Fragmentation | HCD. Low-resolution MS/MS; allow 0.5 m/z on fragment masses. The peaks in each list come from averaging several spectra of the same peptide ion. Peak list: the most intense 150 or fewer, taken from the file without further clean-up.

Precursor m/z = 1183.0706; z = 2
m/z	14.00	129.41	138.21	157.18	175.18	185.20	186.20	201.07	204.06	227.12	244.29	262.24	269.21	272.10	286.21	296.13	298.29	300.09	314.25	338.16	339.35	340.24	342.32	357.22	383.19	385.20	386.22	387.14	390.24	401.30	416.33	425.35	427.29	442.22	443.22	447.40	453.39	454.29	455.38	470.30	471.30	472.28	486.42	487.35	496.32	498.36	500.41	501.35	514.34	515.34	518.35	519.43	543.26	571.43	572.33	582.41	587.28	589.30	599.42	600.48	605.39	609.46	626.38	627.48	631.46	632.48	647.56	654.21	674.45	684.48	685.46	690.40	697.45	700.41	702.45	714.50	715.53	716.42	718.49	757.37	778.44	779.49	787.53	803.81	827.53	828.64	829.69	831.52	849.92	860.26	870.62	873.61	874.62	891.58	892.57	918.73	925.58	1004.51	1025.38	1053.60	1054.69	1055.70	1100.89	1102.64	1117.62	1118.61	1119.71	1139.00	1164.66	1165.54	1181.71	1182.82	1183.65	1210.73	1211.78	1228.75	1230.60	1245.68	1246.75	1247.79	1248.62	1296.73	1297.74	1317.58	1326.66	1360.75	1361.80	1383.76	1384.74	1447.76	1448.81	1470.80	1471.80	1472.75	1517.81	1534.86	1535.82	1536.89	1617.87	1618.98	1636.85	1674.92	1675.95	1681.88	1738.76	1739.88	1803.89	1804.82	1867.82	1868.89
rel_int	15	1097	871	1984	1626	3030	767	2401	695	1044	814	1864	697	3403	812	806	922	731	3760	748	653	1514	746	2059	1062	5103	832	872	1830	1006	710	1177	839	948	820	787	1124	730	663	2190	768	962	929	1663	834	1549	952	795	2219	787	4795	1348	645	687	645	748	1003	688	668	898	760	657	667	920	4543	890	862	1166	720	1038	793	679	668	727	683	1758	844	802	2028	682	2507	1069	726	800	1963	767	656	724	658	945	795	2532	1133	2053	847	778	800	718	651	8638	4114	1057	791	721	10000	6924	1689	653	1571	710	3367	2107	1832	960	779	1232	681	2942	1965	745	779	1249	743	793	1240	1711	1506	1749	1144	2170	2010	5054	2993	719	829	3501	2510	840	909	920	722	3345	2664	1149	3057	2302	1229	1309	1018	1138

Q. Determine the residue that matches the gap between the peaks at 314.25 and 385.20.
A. A gap of 70.95 fits alanine (A), residue mass 71.04.

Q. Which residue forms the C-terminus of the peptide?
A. The residue is arginine (R).

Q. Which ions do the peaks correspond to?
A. y1 +R (175.18) | y2 +S (262.24) | y3 +Q (390.24) | y4 +Q (518.35) | y5 +L (631.46) | y6 +M[Oxidation] (778.44) | y7 +L (891.58) | y9 +PE (1117.62) | y10 +Q (1245.68) | y11 +D (1360.75) | y12 +S (1447.76) | y13 +S (1534.86) | y14 +F (1681.88) | y15 +G (1738.76) | y16 +E (1867.82) | b2 +IA (185.20) | b3 +E (314.25) | b4 +A (385.20) | b5 +L (498.36) | b6 +E (627.48) | b7 +G (684.48) | b8 +F (831.52) | b12 (1248.62) | b3-H2O (296.13) | b6-H2O (609.46) | b11-H2O (1102.64) | b12-H2O (1230.60) | a3 (286.21) | a4 (357.22) | a5 (470.30) | a6 (599.42) | a2 or y1-H2O (157.18) | b4 isotope (386.22) | y4 isotope (519.43) | y5 isotope (632.48) | y6 isotope (779.49) | y7 isotope (892.57) | y9 isotope (1118.61) | y10 isotope (1246.75) | y11 isotope (1361.80) | y12 isotope (1448.81) | y13 isotope (1535.82) | y15 isotope (1739.88) | y16 isotope (1868.89)

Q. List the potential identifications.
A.
#1 IAEALEGFSSDQPELM[Oxidation]LQQSR, 99%